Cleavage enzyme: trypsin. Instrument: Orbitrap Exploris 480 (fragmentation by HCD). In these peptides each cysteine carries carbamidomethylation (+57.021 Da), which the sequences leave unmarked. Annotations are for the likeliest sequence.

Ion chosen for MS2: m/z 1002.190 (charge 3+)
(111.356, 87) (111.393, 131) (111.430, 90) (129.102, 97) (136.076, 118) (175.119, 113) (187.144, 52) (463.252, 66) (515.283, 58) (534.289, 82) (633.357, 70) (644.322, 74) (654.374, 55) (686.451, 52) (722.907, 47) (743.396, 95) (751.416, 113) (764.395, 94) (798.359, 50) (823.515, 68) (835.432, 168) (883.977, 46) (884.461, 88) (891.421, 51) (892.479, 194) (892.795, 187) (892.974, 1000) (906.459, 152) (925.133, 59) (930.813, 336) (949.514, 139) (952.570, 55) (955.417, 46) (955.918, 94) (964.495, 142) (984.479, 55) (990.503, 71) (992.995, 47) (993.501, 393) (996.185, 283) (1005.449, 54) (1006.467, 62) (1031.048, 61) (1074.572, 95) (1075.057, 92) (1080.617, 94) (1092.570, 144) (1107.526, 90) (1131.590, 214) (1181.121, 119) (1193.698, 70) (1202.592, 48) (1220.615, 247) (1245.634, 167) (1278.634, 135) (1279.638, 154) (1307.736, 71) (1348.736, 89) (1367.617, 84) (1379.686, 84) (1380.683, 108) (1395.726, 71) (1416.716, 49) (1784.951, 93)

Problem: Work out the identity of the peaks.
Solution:
| m/z | ion |
|---|---|
| 136.076 | Y immonium |
| 175.119 | y1 |
| 187.144 | a2 |
| 515.283 | b5 |
| 644.322 | b6 |
| 654.374 | y11 2+ |
| 686.451 | y6 |
| 722.907 | y12 2+ |
| 743.396 | b7 |
| 751.416 | y13 2+ |
| 823.515 | y7 |
| 835.432 | y15-H2O 2+ |
| 883.977 | y16-H2O 2+ |
| 884.461 | y16-NH3 2+ |
| 892.974 | y16 2+ |
| 930.813 | y25 3+ |
| 949.514 | y17 2+ |
| 952.570 | y8 |
| 964.495 | y26 3+ |
| 996.185 | parent-H2O 3+ |
| 1031.048 | y18 2+ |
| 1074.572 | y19 2+ |
| 1080.617 | y9 |
| 1107.526 | b10 |
| 1131.590 | y20 2+ |
| 1181.121 | y21 2+ |
| 1193.698 | y10 |
| 1202.592 | b11-H2O |
| 1220.615 | b11 |
| 1245.634 | y22 2+ |
| 1307.736 | y11 |
| 1395.726 | y25 2+ |
| 1784.951 | y16 |

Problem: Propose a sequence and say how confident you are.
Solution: LTN[Deamidated]GKEVNSYIPGEGHNLQEHSIVLVR (probable, 95%)